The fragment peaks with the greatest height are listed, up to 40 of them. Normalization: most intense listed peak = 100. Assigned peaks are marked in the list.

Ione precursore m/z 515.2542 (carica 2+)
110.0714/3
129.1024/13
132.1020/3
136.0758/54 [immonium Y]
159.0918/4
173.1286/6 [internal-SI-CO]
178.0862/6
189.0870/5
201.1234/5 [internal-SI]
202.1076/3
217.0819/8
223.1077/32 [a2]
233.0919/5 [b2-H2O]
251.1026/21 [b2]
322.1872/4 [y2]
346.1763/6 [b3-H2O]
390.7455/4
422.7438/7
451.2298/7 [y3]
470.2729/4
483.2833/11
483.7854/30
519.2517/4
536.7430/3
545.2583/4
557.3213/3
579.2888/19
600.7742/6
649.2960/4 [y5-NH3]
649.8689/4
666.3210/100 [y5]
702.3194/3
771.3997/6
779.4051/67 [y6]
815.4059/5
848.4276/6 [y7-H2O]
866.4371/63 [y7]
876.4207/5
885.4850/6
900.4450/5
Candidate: YSISQERF - 0.99
Mods: none
Molecular formula: C46H68N12O15
Monoisotopic mass: 1028.4927 Da
Precursor error: +1.1 ppm
Share of listed intensity explained: 69%
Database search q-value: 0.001
Protein: Cytochrome c oxidase assembly factor 3 homolog, mitochondrial (COA3, Q9Y2R0)
Protein positions: 77-84
Species: Homo sapiens
Measured neutral mass: 1028.494 Da

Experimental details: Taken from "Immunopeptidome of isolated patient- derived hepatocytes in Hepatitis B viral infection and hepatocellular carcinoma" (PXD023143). Sample origin: Homo sapiens. HLA-I immunoprecipitation from isolated hepatocytes; peptides eluted with 0.15% TFA, 10 kDa filtered, C18/HLB desalted; nanoLC (50 cm C18, 2 h gradient) on Orbitrap Fusion Lumos, positive mode, DDA with HCD fragmentation. Conditions of this sample: extract: HLA-I bound peptides (immunoprecipitation). Proteolytic digestion was not part of the sample preparation. Measured on Orbitrap Fusion Lumos (HCD).